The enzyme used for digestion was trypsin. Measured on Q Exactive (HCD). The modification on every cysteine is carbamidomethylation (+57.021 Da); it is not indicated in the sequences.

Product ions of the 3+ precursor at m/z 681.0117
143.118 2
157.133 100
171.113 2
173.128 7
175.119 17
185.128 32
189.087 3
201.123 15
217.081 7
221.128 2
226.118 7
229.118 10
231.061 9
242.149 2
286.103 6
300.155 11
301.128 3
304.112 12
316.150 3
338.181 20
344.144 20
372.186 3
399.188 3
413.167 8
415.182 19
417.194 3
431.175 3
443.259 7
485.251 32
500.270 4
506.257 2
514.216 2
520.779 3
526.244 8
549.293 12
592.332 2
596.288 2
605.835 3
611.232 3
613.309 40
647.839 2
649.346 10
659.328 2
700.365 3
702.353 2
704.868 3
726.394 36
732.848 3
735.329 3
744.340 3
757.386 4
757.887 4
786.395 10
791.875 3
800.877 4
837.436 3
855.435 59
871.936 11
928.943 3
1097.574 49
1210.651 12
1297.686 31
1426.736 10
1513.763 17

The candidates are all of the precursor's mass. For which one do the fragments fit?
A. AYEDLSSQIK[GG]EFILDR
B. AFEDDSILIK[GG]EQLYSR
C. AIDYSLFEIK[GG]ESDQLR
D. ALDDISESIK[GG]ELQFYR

Candidate D: ALDDISESIK[GG]ELQFYR.

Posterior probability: 0.99
Annotation:
mz,ion
157.13,a2
855.44,y6
1097.57,y7
613.31,y4
726.39,y5
185.13,b2
485.25,y3
1297.69,y9
338.18,y2
344.14,int LDD
415.18,b4
175.12,y1
1513.76,y11
201.12,int IS
549.29,y7²⁺
304.11,int SES
1210.65,y8
300.16,b3
649.35,y9²⁺
1426.74,y10
229.12,int LD
231.06,int DD
173.13,int IS-CO
217.08,int SE
443.26,int SIK[GG]
286.10,int SES-H2O
757.89,y11²⁺ M+1
757.39,y11²⁺
372.19,int K[GG]E
605.84,y8²⁺
704.87,y10-H2O²⁺
189.09,int SE-CO
431.18,int DDIS
316.15,int DIS
744.34,b7
596.29,y4-NH3
242.15,int LQ